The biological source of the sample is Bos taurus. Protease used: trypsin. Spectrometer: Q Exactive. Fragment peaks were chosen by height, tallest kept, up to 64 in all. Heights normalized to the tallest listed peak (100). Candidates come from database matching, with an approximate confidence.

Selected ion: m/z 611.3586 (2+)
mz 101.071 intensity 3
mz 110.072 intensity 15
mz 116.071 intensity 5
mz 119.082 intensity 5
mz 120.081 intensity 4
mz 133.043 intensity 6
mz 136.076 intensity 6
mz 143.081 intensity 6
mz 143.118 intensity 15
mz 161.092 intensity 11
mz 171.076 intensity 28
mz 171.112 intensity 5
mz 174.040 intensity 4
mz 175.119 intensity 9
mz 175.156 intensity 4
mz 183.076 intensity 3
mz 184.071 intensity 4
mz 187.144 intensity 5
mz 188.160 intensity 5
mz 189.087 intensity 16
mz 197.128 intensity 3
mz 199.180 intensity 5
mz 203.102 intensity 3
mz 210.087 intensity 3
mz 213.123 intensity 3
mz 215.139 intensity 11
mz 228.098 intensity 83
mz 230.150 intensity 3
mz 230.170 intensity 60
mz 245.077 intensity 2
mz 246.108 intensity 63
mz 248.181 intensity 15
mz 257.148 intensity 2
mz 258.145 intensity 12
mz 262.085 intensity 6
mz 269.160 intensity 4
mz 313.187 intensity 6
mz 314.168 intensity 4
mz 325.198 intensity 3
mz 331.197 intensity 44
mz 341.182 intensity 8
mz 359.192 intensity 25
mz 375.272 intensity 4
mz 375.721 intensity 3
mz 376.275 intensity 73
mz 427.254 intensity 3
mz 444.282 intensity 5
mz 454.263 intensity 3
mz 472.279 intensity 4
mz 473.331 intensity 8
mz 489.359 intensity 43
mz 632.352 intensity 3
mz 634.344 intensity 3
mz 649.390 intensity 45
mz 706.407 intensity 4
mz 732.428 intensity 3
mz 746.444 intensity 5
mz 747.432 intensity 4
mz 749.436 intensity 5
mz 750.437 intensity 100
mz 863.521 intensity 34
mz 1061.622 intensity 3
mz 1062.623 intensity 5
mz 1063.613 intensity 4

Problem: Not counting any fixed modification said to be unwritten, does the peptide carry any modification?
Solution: Yes, it carries carbamidomethylation on C7 and a TMT 6/10/11-plex tag on K9.

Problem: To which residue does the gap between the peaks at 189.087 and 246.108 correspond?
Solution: The gap comes to 57.021. The residue that fits is glycine (G), residue mass 57.021.

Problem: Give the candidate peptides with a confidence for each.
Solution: TSGLITC(cam)LK(tmt) 99%

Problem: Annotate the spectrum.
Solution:
* 133.043 = immonium C(cam)
* 143.118 = int. GL-28
* 161.092 = a2
* 171.076 = b2-18
* 171.112 = int. GL
* 187.144 = int. IT-28
* 189.087 = b2
* 197.128 = int. IT-18
* 215.139 = int. IT
* 228.098 = b3-18
* 230.170 = whole tag
* 246.108 = b3
* 258.145 = int. SGL
* 262.085 = int. TC(cam)
* 331.197 = a4
* 341.182 = b4-18
* 359.192 = b4
* 375.721 = y4^2+
* 376.275 = y1
* 444.282 = a5
* 454.263 = b5-18
* 472.279 = b5
* 489.359 = y2
* 649.390 = y3
* 732.428 = y4-18
* 750.437 = y4
* 863.521 = y5

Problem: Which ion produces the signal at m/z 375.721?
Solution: m/z 375.721 = y4^2+; the last 4 residues (TCLK), charge 2+.

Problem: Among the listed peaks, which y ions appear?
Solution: y1, y2, y3, y4 and y5.